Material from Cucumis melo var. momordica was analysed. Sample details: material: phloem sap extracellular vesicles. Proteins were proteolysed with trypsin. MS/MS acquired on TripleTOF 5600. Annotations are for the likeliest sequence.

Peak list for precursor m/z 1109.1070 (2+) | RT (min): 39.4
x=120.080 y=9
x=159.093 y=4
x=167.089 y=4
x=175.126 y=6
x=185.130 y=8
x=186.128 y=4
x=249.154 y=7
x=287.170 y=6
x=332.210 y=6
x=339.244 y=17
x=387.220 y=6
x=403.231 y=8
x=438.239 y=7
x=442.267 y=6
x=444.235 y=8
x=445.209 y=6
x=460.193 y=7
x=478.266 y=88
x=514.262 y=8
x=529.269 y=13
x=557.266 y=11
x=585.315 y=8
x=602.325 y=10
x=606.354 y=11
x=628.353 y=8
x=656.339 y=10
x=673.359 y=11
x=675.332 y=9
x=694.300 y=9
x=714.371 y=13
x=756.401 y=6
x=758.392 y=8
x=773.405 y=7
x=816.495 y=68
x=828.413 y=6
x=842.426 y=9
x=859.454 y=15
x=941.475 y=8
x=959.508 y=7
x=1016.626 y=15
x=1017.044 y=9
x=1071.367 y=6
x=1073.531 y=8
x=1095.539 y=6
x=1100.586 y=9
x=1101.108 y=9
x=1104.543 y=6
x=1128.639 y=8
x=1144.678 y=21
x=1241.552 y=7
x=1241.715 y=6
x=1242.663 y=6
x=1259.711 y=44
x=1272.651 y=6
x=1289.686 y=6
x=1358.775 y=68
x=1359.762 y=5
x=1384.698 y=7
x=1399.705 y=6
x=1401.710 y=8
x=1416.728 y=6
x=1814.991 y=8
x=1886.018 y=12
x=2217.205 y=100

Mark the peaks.
120.080 = immonium F, 159.093 = immonium W, 185.130 = b2, 403.231 = b4, 478.266 = y4, 557.266 = b6-NH3, 606.354 = y5, 656.339 = b7-NH3, 673.359 = b7, 816.495 = y7, 842.426 = b8-NH3, 859.454 = b8, 941.475 = b9-NH3, 1016.626 = y9, 1017.044 = y18++, 1073.531 = b10, 1100.586 = precursor-NH3++, 1144.678 = y10, 1242.663 = y11-NH3, 1259.711 = y11, 1358.775 = y12, 1384.698 = b13-NH3, 1401.710 = b13, 1814.991 = y16, 1886.018 = y17, 2217.205 = precursor

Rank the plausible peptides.
LAFANGVWVDQSLPLKPSFK (99%)

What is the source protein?
Serpin-ZX (E6C27_scaffold82G006250, A0A5A7VDL5), residues 92 to 111.